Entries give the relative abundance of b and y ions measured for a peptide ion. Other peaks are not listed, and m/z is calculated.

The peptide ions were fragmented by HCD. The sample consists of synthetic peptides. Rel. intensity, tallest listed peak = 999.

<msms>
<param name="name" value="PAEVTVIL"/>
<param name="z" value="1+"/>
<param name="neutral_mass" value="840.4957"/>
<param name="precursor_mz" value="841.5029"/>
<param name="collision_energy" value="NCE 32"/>
<m_z>169.10 245.19 298.14 397.21 498.26 597.32 710.41</m_z>
<abundance>160 50 999 589 420 340 90</abundance>
<assignment>"b2" "y2" "b3" "b4" "b5" "b6" "b7"</assignment>
</msms>

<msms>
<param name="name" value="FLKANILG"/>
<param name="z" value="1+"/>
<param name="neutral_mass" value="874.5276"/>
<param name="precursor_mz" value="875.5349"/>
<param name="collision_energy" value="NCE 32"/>
<m_z>261.16 389.25 460.29 574.33 615.38 687.42 800.50</m_z>
<abundance>160 200 719 569 340 999 500</abundance>
<assignment>"b2" "b3" "b4" "b5" "y6" "b6" "b7"</assignment>
</msms>

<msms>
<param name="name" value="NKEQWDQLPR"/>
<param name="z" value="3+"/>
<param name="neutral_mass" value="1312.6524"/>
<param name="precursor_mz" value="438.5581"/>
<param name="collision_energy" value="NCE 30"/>
<m_z>136.59 175.12 186.60 193.13 250.63 257.16 272.17 343.67 372.19 385.26 401.18 465.21 500.25 513.31 600.31 628.34 686.33 801.35 814.42 929.41</m_z>
<abundance>60 320 20 10 10 20 999 40 270 549 60 30 450 819 30 529 100 110 200 70</abundance>
<assignment>"y2^2+" "y1" "b3^2+" "y3^2+" "b4^2+" "y4^2+" "y2" "b5^2+" "b3" "y3" "b6^2+" "b7^2+" "b4" "y4" "y9^2+" "y5" "b5" "b6" "y6" "b7"</assignment>
</msms>

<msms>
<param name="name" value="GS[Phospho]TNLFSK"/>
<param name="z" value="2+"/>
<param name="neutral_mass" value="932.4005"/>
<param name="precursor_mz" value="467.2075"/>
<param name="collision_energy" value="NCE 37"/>
<m_z>147.11 225.03 234.14 381.21 494.30 608.34 709.39</m_z>
<abundance>589 10 999 619 300 320 50</abundance>
<assignment>"y1" "b2" "y2" "y3" "y4" "y5" "y6"</assignment>
</msms>

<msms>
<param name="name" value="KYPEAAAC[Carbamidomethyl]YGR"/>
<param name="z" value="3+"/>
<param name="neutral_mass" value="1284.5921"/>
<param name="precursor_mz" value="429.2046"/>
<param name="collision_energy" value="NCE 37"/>
<m_z>175.12 195.11 198.11 232.14 259.63 278.12 292.17 295.15 389.22 395.20 518.26 555.23 556.25 589.30 626.27 660.34 697.31 731.37 768.35 897.39</m_z>
<abundance>390 10 10 480 20 100 100 20 50 949 220 999 240 250 719 120 160 30 60 20</abundance>
<assignment>"y1" "b3^2+" "y3^2+" "y2" "b4^2+" "y4^2+" "b2" "b5^2+" "b3" "y3" "b4" "y4" "b10^2+" "b5" "y5" "b6" "y6" "b7" "y7" "y8"</assignment>
</msms>